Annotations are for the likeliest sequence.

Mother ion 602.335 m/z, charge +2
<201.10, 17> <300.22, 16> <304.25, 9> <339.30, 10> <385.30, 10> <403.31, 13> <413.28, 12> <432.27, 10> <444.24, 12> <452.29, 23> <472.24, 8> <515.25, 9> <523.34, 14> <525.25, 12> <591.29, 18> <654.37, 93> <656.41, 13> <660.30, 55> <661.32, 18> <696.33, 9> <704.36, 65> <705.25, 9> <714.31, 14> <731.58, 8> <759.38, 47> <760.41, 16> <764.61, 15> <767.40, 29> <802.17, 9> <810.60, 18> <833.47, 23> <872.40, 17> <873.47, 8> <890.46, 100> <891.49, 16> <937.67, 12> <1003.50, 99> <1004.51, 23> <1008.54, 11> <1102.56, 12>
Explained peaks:
* 304.25 = y2 +ER
* 403.31 = y3 +V
* 591.29 = y5 +TS
* 704.36 = y6 +I
* 833.47 = y7 +E
* 890.46 = y8 +G
* 1003.50 = y9 +I
* 1102.56 = y10 +V
* 201.10 = b2 +TV
* 714.31 = b7
* 385.30 = y3-H2O
* 872.40 = y8-H2O
* 696.33 = b7-H2O
* 472.24 = y4-H2O or a5
* 705.25 = y6 M+1
* 873.47 = y8-H2O M+1
* 891.49 = y8 M+1
* 1004.51 = y9 M+1
Proposed peptide: TVIGEITSVER
Conf.: almost certain
Alternatives: none
Mods: none
Monoisotopic mass: 1202.6507 Da
Share of listed intensity explained: 50%
Cleavages seen: 9 of 10
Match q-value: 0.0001
Protein's organism: Bdellovibrio bacteriovorus
Residues the ladder does not order: E10-R11

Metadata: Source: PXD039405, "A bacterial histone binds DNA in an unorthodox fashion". Sample details: organism: Bdellovibrio bacteriovorus; material: cells; extract: sucrose gradient top fraction (soluble cytosolic proteins); method: LTQ Orbitrap Velos, CID, 120 min stepped gradient. For digestion, trypsin was used. The technique used to fragment the peptides was CID. Expect fragment mass errors of up to 0.5 m/z.